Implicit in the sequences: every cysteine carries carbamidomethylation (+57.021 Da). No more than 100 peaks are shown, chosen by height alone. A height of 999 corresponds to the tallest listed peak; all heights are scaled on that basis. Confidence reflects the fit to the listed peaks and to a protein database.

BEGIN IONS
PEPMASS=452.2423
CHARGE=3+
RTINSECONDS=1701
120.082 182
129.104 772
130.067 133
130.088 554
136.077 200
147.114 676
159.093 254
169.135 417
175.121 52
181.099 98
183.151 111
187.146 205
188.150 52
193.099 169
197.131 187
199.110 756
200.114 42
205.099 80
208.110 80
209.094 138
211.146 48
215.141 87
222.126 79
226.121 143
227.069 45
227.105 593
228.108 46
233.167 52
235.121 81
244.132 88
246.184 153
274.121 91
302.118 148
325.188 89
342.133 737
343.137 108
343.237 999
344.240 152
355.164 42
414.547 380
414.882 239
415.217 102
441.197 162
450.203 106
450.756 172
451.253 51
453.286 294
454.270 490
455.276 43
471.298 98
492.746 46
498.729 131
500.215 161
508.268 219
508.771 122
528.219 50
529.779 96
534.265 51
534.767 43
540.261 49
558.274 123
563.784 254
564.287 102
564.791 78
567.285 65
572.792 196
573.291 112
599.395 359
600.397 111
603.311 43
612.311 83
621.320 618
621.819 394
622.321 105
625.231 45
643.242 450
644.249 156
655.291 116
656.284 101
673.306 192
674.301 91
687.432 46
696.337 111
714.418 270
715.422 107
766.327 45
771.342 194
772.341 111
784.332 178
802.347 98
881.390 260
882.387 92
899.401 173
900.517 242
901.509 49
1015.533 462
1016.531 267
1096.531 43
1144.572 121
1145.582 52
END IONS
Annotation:
147.114 y1 +K
246.184 y2 +V
343.237 y3 +P
471.298 y4 +Q
599.395 y5 +K
714.418 y6 +D
1015.533 y8 +DW
508.268 y8++
1144.572 y9 +E
572.792 y9++
621.320 y10++ +P
414.547 y10+++
211.146 b2 +LP
129.104 y1-H2O
130.088 y1-NH3
453.286 y4-H2O
454.270 y4-NH3
563.784 y9-H2O++
612.311 y10-H2O++
183.151 a2
325.188 int QPV
342.133 int PED
558.274 int WDKQ
643.242 int PEDWD
771.342 int PEDWDK
159.093 imm(W)
343.137 int PED 13C
344.240 y3 13C
414.882 y10+++ 13C
415.217 y10+++ 13C2
455.276 y4-NH3 13C
508.771 y8++ 13C
564.287 y9-H2O++ 13C
564.791 y9-H2O++ 13C2
573.291 y9++ 13C
600.397 y5 13C
621.819 y10++ 13C
622.321 y10++ 13C2
644.249 int PEDWD 13C
715.422 y6 13C
772.341 int PEDWDK 13C
1016.531 y8 13C
1145.582 y9 13C
Assignment: LPEDWDKQPVK - secure, 99%
Modifications: none
Theoretical neutral mass: 1353.6929 Da
Mass error: +9.0 ppm
Bonds covered: 9 of 10
Taxon: Homo sapiens

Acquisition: The sample was obtained from Homo sapiens. Fragmentation was carried out by HCD.